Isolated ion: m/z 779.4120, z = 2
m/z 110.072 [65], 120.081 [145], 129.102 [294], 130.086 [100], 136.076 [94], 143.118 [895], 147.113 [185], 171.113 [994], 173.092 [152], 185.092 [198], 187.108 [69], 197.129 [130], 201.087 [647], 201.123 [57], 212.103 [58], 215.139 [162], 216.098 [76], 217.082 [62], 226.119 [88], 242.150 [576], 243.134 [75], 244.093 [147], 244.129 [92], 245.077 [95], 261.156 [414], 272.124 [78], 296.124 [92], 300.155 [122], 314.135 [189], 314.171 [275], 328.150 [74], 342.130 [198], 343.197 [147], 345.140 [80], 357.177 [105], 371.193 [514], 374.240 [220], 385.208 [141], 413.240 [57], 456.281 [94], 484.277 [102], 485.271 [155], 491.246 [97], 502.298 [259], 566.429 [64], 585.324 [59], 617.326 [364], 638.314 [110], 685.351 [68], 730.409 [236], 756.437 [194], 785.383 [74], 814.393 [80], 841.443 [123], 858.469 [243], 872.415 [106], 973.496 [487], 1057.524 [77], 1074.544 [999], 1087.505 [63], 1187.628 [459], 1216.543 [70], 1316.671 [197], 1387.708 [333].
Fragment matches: 147.113 y1 +K; 261.156 y2 +N; 374.240 y3 +L; 502.298 y4 +Q; 617.326 y5 +D; 730.409 y6 +L; 858.469 y7 +Q; 973.496 y8 +D; 1074.544 y9 +T; 1187.628 y10 +L; 1316.671 y11 +E; 1387.708 y12 +A; 171.113 b2 +AV; 242.150 b3 +A; 371.193 b4 +E; 484.277 b5 +L; 585.324 b6 +T; 129.102 y1-H2O; 130.086 y1-NH3; 244.129 y2-NH3; 485.271 y4-NH3; 841.443 y7-NH3; 1057.524 y9-NH3; 685.351 y12-H2O^2+; 143.118 a2; 343.197 a4; 456.281 a5; 173.092 int. AE-CO; 197.129 int. LT-H2O; 201.087 int. AE; 215.139 int. LT; 216.098 int. DQ-CO; 217.082 int. TD; 243.134 int. EL; 244.093 int. DQ; 300.155 int. VAE; 314.171 int. AEL; 345.140 int. TDQ; 357.177 int. DQL; 413.240 int. VAEL
Suggested sequence: AVAELTDQLDQLNK (confidence 99%)
Chemical formula: C66H112N18O25
Protein: Myosin-4 (unc-54, P02566)
Protein positions: 1208-1221
Taxon: Caenorhabditis elegans
Termini: one end was not made by the enzyme
Order not shown by the fragments: A1-V2

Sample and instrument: Organism of origin: Caenorhabditis elegans. Study of how proteasome loss changes ubiquitinated peptides in young adult Caenorhabditis elegans. Day-5 adult worms were fed control vector RNAi or rpn-6 RNAi, and diGly-modified peptides were enriched and quantified label-free. Experimental condition: material: whole worms; genotype: wild type; time: day 5 of adulthood; extract: diGly (K-ε-GG) peptide enrichment; treatment: vector RNAi (control). Digest: trypsin. The mass spectrometer used was Q Exactive HF, with HCD as the fragmentation method.